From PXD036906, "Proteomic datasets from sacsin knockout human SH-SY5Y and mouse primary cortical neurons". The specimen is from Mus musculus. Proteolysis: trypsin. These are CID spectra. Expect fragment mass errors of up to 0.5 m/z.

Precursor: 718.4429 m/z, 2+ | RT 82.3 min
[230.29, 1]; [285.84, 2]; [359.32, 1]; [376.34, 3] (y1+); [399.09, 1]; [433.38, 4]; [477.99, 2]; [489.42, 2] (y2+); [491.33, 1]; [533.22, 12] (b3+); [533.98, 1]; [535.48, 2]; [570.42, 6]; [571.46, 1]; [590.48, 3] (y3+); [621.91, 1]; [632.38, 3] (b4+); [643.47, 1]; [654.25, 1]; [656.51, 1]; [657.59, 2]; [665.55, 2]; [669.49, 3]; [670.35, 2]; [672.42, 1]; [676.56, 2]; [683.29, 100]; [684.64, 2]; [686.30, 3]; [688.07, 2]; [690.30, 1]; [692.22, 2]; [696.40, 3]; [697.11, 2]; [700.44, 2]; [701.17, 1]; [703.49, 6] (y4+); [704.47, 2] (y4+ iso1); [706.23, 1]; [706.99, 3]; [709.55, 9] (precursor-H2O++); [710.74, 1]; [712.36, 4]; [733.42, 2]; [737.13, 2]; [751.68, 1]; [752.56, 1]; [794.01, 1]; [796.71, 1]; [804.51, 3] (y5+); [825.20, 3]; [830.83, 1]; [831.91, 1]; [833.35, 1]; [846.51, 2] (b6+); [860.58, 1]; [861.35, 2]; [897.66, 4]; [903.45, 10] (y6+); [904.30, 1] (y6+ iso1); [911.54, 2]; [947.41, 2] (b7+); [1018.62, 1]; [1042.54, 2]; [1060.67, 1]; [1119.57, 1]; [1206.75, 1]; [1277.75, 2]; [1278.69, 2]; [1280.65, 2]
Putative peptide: [TMT6plex]-STDVTLTLK[TMT6plex] - almost certain, 99%
PTMs: a TMT 6/10/11-plex tag on the N-terminus and a TMT 6/10/11-plex tag on K9; Mass error: +0.9 ppm; Share of listed intensity explained: 22%; Cleavages seen: 6 of 8